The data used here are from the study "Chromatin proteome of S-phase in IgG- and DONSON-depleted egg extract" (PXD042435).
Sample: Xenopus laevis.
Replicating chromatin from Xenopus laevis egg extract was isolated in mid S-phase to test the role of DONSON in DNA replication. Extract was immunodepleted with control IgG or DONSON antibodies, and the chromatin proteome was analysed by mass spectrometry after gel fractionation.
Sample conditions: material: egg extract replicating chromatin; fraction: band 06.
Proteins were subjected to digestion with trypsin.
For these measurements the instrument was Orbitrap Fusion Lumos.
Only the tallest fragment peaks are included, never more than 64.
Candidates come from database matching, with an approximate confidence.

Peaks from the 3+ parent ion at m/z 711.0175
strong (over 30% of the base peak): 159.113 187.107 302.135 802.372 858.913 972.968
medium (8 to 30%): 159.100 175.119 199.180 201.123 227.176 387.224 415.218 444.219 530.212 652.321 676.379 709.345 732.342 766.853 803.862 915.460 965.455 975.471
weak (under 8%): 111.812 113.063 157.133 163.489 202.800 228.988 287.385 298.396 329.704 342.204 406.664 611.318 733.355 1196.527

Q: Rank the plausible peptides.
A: SVDIIADDDLVDKC(cam)KPGDR
Confidence: 0.99
Not ruled out: none found

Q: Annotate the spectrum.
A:
175.119: y1
444.219: y4
732.342: y6
975.471: y8
709.345: y12++
766.853: y13++
802.372: y14++
858.913: y15++
915.460: y16++
972.968: y17++
187.107: b2
302.135: b3
415.218: b4
159.113: a2
387.224: a4
199.180: int(II-CO)
227.176: int(II)
342.204: int(DII)

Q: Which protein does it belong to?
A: Maternal DNA replication licensing factor mcm3 (mmcm3, P49739), residues 216 to 234.

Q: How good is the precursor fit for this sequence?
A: +2.0 ppm, based on a calculated m/z of 711.0160.